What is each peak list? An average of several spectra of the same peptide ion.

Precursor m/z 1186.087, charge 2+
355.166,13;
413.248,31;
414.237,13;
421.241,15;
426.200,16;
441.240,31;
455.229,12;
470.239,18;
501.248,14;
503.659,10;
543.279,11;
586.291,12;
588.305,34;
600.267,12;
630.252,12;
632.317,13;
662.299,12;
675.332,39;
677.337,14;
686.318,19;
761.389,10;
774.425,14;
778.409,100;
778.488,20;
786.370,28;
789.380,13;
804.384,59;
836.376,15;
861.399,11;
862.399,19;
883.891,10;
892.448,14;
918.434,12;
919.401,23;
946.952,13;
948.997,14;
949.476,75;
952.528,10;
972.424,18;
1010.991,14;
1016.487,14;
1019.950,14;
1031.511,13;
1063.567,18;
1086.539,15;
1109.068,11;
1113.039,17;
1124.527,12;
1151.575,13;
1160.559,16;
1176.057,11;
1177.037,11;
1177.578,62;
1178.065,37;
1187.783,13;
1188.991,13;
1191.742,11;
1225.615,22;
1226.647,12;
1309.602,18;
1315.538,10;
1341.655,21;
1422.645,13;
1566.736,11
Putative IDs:
- AGAQIFSEGGLDYLGNPNLVHAQ, probability 99%
Modifications: none
Calculated mass: 2370.1604 Da
Intensity explained: 55%
Residues the ladder does not order: A1-A3, Q4-I5, P17-V20, H21-A22
Fragment ions: 778.41 -> y7+; 949.48 -> y9+; 1177.58 -> p-NH3++; 804.38 -> b8+; 675.33 -> b7+; 1178.07 -> p-NH3++ M+1; 588.31 -> b6+; 413.25 -> a5+; 441.24 -> b5+; 786.37 -> b8-H2O+; 1225.62 -> y11+; 1309.60 -> b13+; 1113.04 -> b22++; 1086.54 -> y20++; 892.45 -> y8+; 1422.65 -> b14+; 1031.51 -> b11+; 355.17 -> y3+; 662.30 -> y12-NH3++; 918.43 -> b10+; 1177.04 -> p-H2O++; 861.40 -> b9+; 761.39 -> y7-NH3+; 883.89 -> y17-NH3++

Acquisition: Taxon: Zea mays. MS/MS fragmentation: CID.